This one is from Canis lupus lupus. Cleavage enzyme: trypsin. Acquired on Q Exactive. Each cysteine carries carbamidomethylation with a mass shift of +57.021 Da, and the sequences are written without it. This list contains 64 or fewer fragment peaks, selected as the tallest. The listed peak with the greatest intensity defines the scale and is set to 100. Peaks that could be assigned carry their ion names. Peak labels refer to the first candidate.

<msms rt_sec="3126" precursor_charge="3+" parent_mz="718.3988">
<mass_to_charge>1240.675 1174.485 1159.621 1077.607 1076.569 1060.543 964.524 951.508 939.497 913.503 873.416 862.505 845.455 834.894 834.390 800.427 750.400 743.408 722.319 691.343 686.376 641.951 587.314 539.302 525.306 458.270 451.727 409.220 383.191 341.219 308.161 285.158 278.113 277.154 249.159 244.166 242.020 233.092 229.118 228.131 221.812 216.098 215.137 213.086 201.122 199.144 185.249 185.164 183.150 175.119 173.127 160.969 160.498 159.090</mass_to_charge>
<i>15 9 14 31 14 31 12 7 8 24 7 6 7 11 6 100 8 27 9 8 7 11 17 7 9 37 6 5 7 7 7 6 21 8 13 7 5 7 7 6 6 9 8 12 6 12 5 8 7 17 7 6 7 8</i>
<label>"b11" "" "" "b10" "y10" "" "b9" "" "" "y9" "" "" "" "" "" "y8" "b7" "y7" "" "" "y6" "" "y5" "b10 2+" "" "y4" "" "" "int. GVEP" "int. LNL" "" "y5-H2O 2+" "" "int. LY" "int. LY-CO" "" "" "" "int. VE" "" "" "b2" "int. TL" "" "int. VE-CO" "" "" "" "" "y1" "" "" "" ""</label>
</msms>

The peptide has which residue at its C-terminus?
Residue: arginine (R).

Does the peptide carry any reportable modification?
No.

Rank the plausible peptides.
1. SQGLNLHTLLYLGGVEPSVR (99%)

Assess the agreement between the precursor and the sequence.
Compared with the calculated m/z (718.3953), the error amounts to +4.9 ppm.